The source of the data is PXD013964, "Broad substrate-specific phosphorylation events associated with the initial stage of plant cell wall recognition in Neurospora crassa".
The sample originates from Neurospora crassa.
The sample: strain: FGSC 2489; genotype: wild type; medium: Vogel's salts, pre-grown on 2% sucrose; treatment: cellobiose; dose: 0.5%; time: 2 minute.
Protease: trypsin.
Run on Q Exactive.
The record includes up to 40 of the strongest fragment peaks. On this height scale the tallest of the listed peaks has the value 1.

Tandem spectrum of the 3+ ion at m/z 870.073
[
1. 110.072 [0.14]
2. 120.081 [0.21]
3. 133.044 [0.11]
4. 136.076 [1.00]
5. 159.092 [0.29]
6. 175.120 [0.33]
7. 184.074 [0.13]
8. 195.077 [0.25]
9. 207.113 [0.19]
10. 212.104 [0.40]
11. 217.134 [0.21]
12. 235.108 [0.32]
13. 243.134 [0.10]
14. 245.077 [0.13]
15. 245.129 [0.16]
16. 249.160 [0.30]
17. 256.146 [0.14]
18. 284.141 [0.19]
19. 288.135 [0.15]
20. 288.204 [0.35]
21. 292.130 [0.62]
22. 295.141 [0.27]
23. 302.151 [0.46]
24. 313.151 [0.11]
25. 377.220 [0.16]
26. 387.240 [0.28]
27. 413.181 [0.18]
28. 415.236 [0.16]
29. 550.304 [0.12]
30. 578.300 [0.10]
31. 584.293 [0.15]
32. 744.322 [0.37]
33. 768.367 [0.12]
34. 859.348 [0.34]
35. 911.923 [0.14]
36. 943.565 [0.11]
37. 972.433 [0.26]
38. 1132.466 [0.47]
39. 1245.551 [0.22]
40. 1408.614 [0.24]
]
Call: NPTWTSVPFGIYLC[Carbamidomethyl]LDC[Carbamidomethyl]SANHR
Confidence: 0.99
Mods: carbamidomethylation on C14 and carbamidomethylation on C17
Backbone bonds with an ion: 11 of 21
Ion assignments: 175.120: y1, 584.293: y5, 744.322: y6, 859.348: y7, 972.433: y8, 1132.466: y9, 1245.551: y10, 1408.614: y11, 911.923: y15++, 212.104: b2, 313.151: b3, 195.077: b2-NH3, 295.141: b3-H2O, 768.367: b7-H2O, 217.134: internal PF-CO, 245.129: internal PF, 288.135: internal TW, 302.151: internal PFG, 415.236: internal PFGI, 578.300: internal PFGIY, 110.072: imm. H, 120.081: imm. F, 133.044: imm. C(cam), 136.076: imm. Y, 159.092: imm. W